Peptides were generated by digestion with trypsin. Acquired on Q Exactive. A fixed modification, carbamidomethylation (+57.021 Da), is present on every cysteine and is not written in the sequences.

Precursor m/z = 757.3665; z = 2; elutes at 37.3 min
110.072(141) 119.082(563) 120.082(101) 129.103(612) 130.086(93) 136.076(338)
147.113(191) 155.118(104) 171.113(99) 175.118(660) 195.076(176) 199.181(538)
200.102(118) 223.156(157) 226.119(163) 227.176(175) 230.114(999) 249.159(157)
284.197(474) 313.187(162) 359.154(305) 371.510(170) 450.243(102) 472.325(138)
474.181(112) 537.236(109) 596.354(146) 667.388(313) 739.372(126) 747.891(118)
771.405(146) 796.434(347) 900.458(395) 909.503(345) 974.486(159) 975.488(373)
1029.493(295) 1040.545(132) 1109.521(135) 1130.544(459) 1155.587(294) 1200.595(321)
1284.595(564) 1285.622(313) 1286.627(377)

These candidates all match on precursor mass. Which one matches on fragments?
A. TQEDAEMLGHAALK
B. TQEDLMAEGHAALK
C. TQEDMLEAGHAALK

C fits best. Matched fragment ions of the b and y series: 7 for A, 8 for B and 10 for C.

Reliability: 99%
Fragment assignments:
b2 230.11
y1-18 129.10
y8 796.43
y9 909.50
y7 667.39
b3 359.15
y11 1155.59
y1 147.11
y6 596.35
Imm-H 110.07
y10 1040.55
b4 474.18
y1-17 130.09